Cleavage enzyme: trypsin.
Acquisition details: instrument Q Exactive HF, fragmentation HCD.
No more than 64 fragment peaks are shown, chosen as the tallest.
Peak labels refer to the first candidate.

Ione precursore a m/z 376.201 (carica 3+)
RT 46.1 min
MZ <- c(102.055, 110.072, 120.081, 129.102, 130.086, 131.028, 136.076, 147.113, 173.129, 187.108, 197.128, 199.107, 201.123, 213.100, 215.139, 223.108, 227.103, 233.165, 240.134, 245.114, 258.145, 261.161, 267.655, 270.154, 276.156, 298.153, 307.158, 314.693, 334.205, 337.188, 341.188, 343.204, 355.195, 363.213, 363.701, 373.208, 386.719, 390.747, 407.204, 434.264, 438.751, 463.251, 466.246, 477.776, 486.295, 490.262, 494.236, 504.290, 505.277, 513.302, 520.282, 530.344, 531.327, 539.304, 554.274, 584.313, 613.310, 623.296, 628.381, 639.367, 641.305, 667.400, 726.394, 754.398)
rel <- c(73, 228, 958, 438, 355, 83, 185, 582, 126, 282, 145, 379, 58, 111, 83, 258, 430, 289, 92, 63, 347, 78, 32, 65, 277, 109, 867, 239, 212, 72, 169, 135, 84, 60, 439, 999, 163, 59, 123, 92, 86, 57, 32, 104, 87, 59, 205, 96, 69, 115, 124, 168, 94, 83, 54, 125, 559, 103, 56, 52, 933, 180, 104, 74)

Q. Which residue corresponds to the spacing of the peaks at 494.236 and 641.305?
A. Measured gap 147.069 versus residue mass 147.068: a match to phenylalanine (F).

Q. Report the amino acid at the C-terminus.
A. That is lysine (K).

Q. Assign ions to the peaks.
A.
| m/z | ion |
|---|---|
| 102.055 | immonium E |
| 120.081 | immonium F |
| 129.102 | y1-H2O |
| 130.086 | y1-NH3 |
| 136.076 | immonium Y |
| 147.113 | y1 |
| 187.108 | y3++ |
| 199.107 | internal-PE-CO |
| 223.108 | a2 |
| 227.103 | internal-PE |
| 233.165 | internal-FL-CO |
| 258.145 | y2-H2O |
| 261.161 | internal-FL |
| 276.156 | y2 |
| 355.195 | y3-H2O |
| 373.208 | y3 |
| 407.204 | b3 |
| 438.751 | y7++ |
| 486.295 | y4 |
| 494.236 | b4 |
| 504.290 | internal-RSFL |
| 520.282 | y8++ |
| 554.274 | internal-YRSF |
| 613.310 | a5 |
| 623.296 | b5-H2O |
| 641.305 | b5 |

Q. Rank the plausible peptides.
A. SYRSFLPEK [very strong, 99%]

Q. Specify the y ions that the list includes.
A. y1, y2, y3, y4, y7 and y8.

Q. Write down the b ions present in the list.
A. b3, b4 and b5.